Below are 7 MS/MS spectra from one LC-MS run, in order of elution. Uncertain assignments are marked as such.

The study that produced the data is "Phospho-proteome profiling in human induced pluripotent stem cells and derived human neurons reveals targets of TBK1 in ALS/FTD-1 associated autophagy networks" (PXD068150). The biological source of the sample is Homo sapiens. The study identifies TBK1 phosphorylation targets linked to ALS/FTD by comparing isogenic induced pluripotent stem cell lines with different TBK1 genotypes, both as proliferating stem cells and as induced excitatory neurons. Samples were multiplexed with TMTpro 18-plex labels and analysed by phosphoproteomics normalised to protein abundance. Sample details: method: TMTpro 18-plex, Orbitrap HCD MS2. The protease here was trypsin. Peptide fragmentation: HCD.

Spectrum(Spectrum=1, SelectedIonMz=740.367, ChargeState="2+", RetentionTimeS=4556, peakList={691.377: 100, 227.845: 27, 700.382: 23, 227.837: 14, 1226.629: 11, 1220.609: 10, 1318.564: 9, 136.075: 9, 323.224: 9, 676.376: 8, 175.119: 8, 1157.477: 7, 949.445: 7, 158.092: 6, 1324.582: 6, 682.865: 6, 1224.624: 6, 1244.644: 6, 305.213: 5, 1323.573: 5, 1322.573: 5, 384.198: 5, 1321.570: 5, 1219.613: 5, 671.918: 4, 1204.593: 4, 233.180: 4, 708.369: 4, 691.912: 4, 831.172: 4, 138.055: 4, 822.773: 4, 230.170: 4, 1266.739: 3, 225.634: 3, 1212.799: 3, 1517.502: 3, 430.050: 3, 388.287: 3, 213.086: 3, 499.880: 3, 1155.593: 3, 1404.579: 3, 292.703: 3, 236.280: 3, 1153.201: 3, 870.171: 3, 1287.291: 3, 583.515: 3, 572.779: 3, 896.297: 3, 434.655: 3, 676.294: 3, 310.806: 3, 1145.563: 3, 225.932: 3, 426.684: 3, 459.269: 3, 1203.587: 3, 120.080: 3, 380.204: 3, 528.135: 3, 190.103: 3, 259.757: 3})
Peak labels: -
Possible identities: not identified

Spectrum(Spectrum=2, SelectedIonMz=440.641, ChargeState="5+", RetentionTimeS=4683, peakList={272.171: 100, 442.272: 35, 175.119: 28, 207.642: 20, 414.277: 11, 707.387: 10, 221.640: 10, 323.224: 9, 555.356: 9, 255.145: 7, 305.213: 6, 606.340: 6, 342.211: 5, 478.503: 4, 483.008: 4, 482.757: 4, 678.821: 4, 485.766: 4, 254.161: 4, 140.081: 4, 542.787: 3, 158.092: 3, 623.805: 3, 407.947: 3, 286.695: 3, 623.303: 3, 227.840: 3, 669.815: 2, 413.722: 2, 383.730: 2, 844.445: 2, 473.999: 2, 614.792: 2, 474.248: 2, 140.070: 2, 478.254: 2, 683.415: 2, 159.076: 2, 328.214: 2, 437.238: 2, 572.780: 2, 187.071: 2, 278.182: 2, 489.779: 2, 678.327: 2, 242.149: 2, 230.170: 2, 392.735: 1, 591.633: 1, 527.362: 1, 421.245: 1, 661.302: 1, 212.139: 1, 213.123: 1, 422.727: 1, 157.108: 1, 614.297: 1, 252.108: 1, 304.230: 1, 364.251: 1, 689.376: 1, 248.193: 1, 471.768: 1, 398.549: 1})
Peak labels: -
Possible identities: unidentified

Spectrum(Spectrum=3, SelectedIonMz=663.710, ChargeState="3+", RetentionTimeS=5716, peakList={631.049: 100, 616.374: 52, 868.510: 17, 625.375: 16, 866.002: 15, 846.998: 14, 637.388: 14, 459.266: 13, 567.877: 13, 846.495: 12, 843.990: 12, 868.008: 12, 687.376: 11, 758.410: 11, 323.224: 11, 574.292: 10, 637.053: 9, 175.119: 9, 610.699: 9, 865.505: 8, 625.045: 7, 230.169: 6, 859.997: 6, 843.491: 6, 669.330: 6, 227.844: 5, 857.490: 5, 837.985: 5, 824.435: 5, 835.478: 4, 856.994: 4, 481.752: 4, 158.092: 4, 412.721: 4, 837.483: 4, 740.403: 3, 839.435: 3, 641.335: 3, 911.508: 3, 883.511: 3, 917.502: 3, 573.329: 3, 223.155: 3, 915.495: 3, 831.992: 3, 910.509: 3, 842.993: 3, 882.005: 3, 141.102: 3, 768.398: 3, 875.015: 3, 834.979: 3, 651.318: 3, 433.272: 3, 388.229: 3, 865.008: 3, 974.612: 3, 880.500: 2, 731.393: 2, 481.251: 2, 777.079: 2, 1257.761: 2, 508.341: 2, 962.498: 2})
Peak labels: -
Possible identities: not identified

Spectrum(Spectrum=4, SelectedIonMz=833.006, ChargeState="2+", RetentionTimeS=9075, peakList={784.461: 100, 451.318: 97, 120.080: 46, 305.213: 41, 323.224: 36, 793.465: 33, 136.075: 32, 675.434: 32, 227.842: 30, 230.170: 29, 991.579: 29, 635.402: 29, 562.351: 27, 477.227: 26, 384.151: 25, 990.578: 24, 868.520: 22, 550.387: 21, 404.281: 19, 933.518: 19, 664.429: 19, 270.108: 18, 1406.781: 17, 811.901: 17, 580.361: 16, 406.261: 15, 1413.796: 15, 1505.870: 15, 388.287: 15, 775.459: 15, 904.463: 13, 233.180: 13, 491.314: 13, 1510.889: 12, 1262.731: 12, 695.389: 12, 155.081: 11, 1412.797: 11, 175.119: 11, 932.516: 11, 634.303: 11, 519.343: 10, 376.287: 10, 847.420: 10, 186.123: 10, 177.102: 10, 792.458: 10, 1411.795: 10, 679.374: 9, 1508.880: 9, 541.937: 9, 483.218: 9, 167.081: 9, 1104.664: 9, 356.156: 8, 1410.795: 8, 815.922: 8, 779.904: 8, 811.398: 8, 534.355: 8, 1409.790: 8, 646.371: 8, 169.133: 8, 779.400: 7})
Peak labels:
m/z 451.318: y1 +K(+304.21)
m/z 580.361: y2 +E
m/z 695.389: y3 +D
m/z 990.578: y6 +PVV
m/z 404.281: b1 +(+304.21)-V
m/z 491.314: b2 +S
m/z 562.351: b3 +A
m/z 675.434: b4 +L
m/z 376.287: a1
m/z 534.355: a3
m/z 305.213: cleaved tag
m/z 991.579: y6 M+1
Possible identities:
#1 (+304.21)-VSALPVVDEK(+304.21)	0.90
Theoretical neutral mass: 1664.0006 Da

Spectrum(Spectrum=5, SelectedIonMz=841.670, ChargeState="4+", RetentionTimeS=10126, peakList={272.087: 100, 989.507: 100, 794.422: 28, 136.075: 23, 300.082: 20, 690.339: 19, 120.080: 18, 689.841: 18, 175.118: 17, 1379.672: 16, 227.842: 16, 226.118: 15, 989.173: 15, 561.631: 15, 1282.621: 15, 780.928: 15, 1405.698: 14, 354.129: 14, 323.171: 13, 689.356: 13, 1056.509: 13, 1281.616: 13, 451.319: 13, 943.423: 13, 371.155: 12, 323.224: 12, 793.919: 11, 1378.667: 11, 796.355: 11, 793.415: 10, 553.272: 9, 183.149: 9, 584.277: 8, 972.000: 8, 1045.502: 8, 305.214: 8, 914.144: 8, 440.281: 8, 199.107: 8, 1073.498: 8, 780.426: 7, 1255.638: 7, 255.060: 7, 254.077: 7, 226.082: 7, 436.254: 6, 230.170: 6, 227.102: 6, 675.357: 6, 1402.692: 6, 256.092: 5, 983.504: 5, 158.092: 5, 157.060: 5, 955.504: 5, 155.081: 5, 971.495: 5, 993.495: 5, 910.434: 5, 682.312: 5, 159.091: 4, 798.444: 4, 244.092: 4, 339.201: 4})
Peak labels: -
Possible identities: no reliable match

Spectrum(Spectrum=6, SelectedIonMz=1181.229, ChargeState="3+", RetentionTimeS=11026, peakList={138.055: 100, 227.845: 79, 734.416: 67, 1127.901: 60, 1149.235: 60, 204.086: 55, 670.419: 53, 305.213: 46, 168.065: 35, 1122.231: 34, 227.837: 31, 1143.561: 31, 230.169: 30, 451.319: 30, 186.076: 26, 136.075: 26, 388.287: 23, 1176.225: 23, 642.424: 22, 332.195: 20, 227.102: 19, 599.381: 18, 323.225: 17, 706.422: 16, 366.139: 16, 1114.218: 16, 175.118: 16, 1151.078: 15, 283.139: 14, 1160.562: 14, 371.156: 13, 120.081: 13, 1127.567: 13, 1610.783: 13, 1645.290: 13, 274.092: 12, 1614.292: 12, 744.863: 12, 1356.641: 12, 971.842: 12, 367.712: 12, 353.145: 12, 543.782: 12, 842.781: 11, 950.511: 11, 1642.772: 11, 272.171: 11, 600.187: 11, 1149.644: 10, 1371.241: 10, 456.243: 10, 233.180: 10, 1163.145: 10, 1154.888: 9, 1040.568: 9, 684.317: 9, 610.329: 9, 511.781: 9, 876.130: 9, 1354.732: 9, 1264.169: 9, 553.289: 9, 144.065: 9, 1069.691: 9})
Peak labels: -
Possible identities: none found

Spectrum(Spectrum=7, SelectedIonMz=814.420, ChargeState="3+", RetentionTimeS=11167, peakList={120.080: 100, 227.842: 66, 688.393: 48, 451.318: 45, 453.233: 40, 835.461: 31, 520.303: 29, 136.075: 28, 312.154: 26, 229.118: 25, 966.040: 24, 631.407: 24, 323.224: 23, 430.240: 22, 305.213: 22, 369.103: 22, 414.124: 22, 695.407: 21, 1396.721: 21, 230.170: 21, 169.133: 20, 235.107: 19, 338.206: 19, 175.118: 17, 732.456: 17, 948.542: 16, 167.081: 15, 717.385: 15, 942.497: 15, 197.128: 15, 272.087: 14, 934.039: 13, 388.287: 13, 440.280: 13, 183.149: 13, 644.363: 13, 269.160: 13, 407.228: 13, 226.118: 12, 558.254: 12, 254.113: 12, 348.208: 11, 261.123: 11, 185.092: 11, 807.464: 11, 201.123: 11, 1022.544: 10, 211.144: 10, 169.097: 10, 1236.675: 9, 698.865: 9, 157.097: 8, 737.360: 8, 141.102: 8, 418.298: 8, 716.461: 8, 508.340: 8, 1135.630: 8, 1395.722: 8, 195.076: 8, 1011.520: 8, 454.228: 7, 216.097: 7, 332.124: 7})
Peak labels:
m/z 175.118: y1 +R
m/z 430.240: y4 +PAS
m/z 717.385: y7 +SSL
m/z 942.497: y9 +PQ
m/z 520.303: b3 +(+304.21)-GGT
m/z 688.393: b5 +PA
m/z 835.461: b6 +F
m/z 948.542: b7 +L
m/z 1011.520: y10-H3PO4
m/z 1395.722: y14-H3PO4
m/z 807.464: a6
m/z 120.080: imm. F
m/z 305.213: cleaved tag
Possible identities:
#1 (+304.21)-GGTPAFLPSSLS(+79.97)PQSSLPASR	0.75